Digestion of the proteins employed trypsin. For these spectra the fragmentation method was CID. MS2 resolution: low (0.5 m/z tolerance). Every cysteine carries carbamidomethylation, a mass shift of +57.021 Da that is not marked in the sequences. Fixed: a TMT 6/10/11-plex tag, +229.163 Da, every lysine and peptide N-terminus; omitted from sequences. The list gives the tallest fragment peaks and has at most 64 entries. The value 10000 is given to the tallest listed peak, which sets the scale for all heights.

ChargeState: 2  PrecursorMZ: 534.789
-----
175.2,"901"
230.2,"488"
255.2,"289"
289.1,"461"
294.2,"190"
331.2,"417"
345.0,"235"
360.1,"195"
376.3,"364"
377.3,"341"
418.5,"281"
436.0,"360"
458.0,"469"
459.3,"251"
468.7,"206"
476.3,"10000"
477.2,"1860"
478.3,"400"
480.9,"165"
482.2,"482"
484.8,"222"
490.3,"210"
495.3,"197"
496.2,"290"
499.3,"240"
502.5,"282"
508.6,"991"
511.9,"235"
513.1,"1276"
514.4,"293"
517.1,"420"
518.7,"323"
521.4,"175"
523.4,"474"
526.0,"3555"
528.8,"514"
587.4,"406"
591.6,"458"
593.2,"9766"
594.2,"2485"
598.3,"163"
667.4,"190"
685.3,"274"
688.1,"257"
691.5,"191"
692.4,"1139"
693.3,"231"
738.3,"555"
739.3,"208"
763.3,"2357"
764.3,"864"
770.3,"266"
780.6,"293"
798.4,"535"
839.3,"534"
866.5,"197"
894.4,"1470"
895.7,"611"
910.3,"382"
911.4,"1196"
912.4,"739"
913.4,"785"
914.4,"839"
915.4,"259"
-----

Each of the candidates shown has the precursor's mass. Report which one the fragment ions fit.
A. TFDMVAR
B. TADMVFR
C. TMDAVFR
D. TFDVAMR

D (TFDVAMR).

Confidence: 99%
Peak assignments: 175.2 -> y1, 289.1 -> y2-NH3, 331.2 -> b1, 360.1 -> y3-NH3, 476.3 -> y4, 477.2 -> y4 isotope, 526.0 -> parent-H2O 2+, 593.2 -> b3, 594.2 -> b3 isotope, 692.4 -> b4, 693.3 -> b4 isotope, 738.3 -> y6, 739.3 -> y6 isotope, 763.3 -> b5, 764.3 -> b5 isotope, 894.4 -> b6